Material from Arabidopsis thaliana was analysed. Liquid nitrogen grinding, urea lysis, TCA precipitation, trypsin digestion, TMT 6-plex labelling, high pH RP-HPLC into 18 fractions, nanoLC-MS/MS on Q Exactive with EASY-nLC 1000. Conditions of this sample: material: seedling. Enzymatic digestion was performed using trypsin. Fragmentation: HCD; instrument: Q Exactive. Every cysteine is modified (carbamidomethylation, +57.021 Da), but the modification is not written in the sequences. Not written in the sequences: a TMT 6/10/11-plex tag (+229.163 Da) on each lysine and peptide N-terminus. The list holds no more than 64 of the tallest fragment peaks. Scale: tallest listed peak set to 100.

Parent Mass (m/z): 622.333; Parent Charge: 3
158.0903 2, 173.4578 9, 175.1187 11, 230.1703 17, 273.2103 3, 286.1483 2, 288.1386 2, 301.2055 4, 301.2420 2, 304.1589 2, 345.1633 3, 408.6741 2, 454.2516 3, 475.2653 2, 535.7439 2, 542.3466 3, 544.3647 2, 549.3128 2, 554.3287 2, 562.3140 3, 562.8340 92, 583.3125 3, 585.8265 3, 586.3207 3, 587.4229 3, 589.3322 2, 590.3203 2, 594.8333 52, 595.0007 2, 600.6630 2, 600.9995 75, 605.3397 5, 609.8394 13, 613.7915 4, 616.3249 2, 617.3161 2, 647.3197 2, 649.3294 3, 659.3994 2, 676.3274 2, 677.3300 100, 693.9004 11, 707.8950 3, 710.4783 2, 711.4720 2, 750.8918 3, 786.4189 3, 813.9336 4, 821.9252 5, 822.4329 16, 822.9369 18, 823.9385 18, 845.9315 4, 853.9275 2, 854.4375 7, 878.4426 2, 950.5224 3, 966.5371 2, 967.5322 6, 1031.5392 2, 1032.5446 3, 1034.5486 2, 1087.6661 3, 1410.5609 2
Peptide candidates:
1. ASSSDPSKPVM[+15.9949]ER - 99%
Molecular formula: C72[13C]8H135N19[15N]2O27S; Intensity explained: 69%; Bond coverage: 8 of 12; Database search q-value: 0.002; Measured neutral mass: 1863.977 Da
Identified fragments:
158.0903 2 y1-NH3, 173.4578 9 unknown, 175.1187 11 y1, 230.1703 17 cleaved tag, 273.2103 3 a1, 286.1483 2 y2-H2O, 288.1386 2 unknown, 301.2055 4 b1, 301.2420 2 unknown, 304.1589 2 y2, 345.1633 3 unknown, 408.6741 2 unknown, 454.2516 3 unknown, 475.2653 2 b3, 535.7439 2 unknown, 542.3466 3 internal-PSK, 544.3647 2 unknown, 549.3128 2 unknown, 554.3287 2 unknown, 562.3140 3 b4, 562.8340 92 y8-CH4SO^2, 583.3125 3 unknown, 585.8265 3 y8-H2O^2, 586.3207 3 y8-NH3^2, 587.4229 3 unknown, 589.3322 2 unknown, 590.3203 2 unknown, 594.8333 52 y8^2, 595.0007 2 unknown, 600.6630 2 unknown, 600.9995 75 p-CH4SO^3, 605.3397 5 unknown, 609.8394 13 b8^2, 613.7915 4 unknown, 616.3249 2 p-H2O^3, 617.3161 2 unknown, 647.3197 2 y5, 649.3294 3 unknown, 659.3994 2 unknown, 676.3274 2 unknown, 677.3300 100 b5, 693.9004 11 unknown, 707.8950 3 b10^2, 710.4783 2 unknown, 711.4720 2 unknown, 750.8918 3 unknown, 786.4189 3 unknown, 813.9336 4 unknown, 821.9252 5 unknown, 822.4329 16 unknown, 822.9369 18 unknown, 823.9385 18 unknown, 845.9315 4 b12^2, 853.9275 2 unknown, 854.4375 7 unknown, 878.4426 2 unknown, 950.5224 3 unknown, 966.5371 2 unknown, 967.5322 6 unknown, 1031.5392 2 unknown, 1032.5446 3 unknown, 1034.5486 2 unknown, 1087.6661 3 unknown, 1410.5609 2 unknown